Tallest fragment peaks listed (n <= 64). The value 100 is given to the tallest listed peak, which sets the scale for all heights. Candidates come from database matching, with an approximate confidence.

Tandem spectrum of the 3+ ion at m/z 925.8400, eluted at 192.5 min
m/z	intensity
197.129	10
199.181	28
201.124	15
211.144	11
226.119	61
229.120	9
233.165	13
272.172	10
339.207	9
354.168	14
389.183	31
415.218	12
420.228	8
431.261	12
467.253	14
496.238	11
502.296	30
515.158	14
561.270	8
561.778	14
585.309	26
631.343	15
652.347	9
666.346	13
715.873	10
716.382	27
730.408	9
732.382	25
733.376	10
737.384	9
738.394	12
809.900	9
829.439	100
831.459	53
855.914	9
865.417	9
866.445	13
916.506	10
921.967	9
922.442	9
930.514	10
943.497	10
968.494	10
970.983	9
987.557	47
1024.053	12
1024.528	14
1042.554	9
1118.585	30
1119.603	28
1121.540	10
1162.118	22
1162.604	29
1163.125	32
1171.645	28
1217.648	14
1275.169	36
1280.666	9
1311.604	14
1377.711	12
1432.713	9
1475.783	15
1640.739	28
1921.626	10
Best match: ILPQYIFN[Deamidated]SRDPIVMGVTVEAGQVK [likely] / ILPQYIFNSRDPIVMGVTVEAGQVK with an M+1 precursor [long shot] / ILPQ[Deamidated]YIFNSRDPIVMGVTVEAGQVK [long shot]
Protein match: Eukaryotic translation initiation factor 5B (EIF5B, O60841)
Residues: 1096-1120
Organism: Homo sapiens
Assignments for the first candidate: {"829.439": "b14++", "831.459": "y8", "987.557": "y10", "1275.169": "y23++", "389.183": "int(PQY)", "502.296": "y5", "1118.585": "y11", "1162.604": "y21++", "199.181": "a2", "631.343": "y6", "1217.648": "y12", "1024.528": "y19++", "666.346": "b11-NH3++", "431.261": "y4", "930.514": "y9", "730.408": "y7"}

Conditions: The sample derives from Homo sapiens. Sample details: material: colon mucosa biopsy (sigmoid); clinical group: ulcerative colitis (non-inflamed tissue); method: nanoLC C18, Q Exactive Plus, positive DDA, label-free. Cleaved with trypsin. The data were collected using HCD fragmentation.